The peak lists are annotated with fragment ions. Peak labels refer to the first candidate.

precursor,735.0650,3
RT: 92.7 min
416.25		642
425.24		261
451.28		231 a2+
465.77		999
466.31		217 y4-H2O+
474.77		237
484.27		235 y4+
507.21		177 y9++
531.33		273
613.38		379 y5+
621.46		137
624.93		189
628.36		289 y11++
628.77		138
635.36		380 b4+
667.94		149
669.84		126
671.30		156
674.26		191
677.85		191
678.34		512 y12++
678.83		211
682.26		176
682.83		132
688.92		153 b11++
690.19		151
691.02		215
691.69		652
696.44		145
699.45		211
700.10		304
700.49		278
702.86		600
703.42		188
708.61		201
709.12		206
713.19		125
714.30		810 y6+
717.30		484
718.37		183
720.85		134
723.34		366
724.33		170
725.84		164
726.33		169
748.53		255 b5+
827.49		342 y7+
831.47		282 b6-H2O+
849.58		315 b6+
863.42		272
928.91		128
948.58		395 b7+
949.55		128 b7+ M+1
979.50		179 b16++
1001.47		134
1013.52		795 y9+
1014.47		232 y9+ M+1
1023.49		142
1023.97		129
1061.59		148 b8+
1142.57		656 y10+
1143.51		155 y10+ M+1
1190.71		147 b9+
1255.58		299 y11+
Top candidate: (+304.21)-SSGVLTVLEGELTEHTAR
Match confidence: near certain, 99%
PTMs: a TMTpro tag on the N-terminus
Calculated mass: 2202.1817 Da
Explained intensity: 44%
Taxon: Streptomyces formicae
Precursor neutral mass: 2202.173 Da
Residues whose order the peaks leave open: S1-V4, G10-E11, H15-T16, A17-R18

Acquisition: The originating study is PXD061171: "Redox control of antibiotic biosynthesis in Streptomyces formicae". The sample under study is from Streptomyces formicae. Sample conditions: material: whole-cell biomass; medium: SFM agar; time: 5 days growth. The proteins were cleaved with trypsin. Which instrument and fragmentation? Orbitrap Eclipse and CID. Fragments were measured at unit resolution, so match them within 0.5 m/z.